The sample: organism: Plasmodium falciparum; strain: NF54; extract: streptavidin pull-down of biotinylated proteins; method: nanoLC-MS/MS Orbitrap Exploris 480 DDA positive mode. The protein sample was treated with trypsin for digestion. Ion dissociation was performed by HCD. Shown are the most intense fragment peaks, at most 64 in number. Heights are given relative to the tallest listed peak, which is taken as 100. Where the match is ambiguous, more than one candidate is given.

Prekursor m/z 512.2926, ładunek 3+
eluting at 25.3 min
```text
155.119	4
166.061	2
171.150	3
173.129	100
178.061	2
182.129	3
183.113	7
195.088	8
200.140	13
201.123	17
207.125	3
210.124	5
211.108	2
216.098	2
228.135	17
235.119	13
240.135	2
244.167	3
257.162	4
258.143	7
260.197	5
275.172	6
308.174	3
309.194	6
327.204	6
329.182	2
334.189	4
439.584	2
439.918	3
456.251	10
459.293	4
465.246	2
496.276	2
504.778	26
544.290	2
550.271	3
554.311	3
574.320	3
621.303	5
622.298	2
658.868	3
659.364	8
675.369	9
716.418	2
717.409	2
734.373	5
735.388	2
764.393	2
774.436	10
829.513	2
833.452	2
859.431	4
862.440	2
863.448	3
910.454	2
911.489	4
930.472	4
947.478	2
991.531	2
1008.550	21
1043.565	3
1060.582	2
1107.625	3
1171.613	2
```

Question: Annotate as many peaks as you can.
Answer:
y2	275.172
y4	459.293
y5	574.320
y6	675.369
y7	774.436
y8	911.489
y8²⁺	456.251
y9	1008.550
y9²⁺	504.778
y10	1107.625
y10²⁺	554.311
y13²⁺	717.409
b2	201.123
b3	329.182
y2-H2O	257.162
y2-NH3	258.143
y12-H2O²⁺	658.868
y12-NH3²⁺	659.364
b2-H2O	183.113
a2	173.129
int(VQ-CO)	200.140
int(PH-CO)	207.125
int(VQ)	228.135
int(PH)	235.119
int(VQV)	327.204
int(VPH)	334.189
int(PHVTDA)	621.303

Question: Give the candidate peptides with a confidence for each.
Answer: TVQVVPHVTDAIQK, probability 99%

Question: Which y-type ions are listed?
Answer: y2, y4, y5, y6, y7, y8, y9, y10 and y13.

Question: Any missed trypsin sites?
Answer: The peptide contains none.

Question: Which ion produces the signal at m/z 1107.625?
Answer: The ion y10 gives the peak at m/z 1107.625; it corresponds to the last 10 residues (VPHVTDAIQK), charge 1+.

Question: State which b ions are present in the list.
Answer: b2 and b3.